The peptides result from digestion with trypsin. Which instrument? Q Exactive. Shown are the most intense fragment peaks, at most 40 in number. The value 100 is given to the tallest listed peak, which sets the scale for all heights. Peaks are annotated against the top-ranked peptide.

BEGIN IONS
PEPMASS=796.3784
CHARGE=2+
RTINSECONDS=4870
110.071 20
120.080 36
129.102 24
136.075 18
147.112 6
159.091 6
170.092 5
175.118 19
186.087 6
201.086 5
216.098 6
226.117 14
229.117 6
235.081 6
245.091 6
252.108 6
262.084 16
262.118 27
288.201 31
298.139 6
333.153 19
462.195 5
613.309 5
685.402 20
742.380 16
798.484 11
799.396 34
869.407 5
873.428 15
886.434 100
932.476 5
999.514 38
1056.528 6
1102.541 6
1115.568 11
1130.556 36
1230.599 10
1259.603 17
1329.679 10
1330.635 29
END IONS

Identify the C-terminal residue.
Arginine (R)

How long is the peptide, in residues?
It contains 14 residues.

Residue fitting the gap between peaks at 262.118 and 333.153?
The peaks are 71.035 apart, matching alanine (A) with residue mass 71.037.

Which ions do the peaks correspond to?
- 175.118: y(1)
- 288.201: y(2)
- 742.380: y(6)
- 799.396: y(7)
- 886.434: y(8)
- 999.514: y(9)
- 1130.556: y(10)
- 1259.603: y(11)
- 1330.635: y(12)
- 262.118: b(2)
- 333.153: b(3)
- 462.195: b(4)
- 869.407: y(8)-NH3
- 245.091: b(2)-NH3
- 186.087: int. NA
- 201.086: int. AE
- 226.117: int. PQ
- 229.117: int. DL
- 120.080: immonium F

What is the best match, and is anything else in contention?
FNAEMISGPQNDLR
Probability correct: 99%